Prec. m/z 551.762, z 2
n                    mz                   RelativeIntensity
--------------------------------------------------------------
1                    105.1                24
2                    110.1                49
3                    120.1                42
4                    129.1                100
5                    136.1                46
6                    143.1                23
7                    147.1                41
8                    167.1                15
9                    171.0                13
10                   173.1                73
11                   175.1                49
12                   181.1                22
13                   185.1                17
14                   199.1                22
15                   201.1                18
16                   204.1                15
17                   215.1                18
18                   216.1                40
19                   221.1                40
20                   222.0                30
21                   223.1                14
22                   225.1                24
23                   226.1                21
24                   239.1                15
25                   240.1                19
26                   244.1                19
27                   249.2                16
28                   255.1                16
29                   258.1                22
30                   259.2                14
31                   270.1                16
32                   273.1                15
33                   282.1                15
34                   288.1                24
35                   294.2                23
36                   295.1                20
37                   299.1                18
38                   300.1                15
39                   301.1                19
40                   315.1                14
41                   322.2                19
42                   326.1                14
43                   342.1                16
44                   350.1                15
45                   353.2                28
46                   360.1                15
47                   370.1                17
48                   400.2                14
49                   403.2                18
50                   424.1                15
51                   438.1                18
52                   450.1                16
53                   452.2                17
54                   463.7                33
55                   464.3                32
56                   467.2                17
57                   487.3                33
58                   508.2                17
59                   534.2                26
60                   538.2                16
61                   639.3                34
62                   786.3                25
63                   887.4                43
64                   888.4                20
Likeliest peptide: SQTFTAYER
Match probability: 0.99
Cleavages seen: 6 of 8
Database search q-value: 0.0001
From protein: Uncharacterized protein YciW (yciW, P76035)
Assigned peaks: y1+ 175.1; imm Y 136.1; y7+ 887.4; imm F 120.1; b2+ 216.1; y5+ 639.3; b4+ 464.3; y6+ 786.3; b2-NH3+ 199.1; y7+ iso1 888.4; b3-H2O+ 299.1; y3+ 467.2; y4+ 538.2

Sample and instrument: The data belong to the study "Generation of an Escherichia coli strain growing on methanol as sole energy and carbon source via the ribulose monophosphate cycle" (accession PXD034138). Sample origin: Escherichia coli. Sample conditions: material: cells. Digestion enzyme: trypsin. For these measurements the instrument was Orbitrap Fusion Lumos. Fragment masses are of low resolution, good to about 0.5 m/z.